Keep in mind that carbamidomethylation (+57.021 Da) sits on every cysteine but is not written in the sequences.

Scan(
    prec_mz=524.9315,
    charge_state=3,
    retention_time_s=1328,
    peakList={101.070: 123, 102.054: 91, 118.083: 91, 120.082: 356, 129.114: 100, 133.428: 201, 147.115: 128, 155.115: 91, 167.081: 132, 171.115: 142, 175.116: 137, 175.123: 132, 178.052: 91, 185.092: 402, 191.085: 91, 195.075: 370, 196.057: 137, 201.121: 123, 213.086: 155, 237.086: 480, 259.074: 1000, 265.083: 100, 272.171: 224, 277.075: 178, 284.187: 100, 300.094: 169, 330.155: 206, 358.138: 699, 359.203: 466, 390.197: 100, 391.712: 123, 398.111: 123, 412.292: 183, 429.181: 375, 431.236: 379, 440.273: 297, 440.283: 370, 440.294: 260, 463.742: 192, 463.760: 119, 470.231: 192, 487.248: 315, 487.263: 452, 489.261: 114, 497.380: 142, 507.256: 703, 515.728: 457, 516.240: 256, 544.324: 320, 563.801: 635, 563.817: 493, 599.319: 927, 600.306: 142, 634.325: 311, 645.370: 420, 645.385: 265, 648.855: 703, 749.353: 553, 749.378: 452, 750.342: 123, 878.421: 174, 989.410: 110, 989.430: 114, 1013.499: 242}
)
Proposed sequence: EM[+15.9949]VALSGSHTIGQAR (99%)
Modifications: oxidation on M2; Elemental formula: C64H109N21O23S; Calculated monoisotopic mass: 1571.7726 Da; Explained intensity: 44%; Bond coverage: 11 of 14; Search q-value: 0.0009; Precursor neutral mass: 1571.773 Da
Fragment ions: 259.074 b2-H2O, 599.319 y12²⁺, 507.256 y10²⁺, 648.855 y13²⁺, 358.138 b3-H2O, 563.801 y11²⁺, 645.370 y6, 431.236 y4, 429.181 b4-H2O, 544.324 y5, 1013.499 y10, 463.742 y9²⁺, 277.075 b2, 213.086 b2-CH4SO, 171.115 int VA, 600.306 b12²⁺, 175.116 y1, 101.070 imm Q, 201.121 int LS, 391.712 y7²⁺, 129.114 imm R, 102.054 a1

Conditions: Species: Vitis vinifera. Sample conditions: material: leaf apoplastic fluid; extract: apoplastic proteins, methanol/ammonium acetate precipitated, in-gel trypsin digest. The digest was prepared with trypsin. Acquisition instrument: TripleTOF 6600.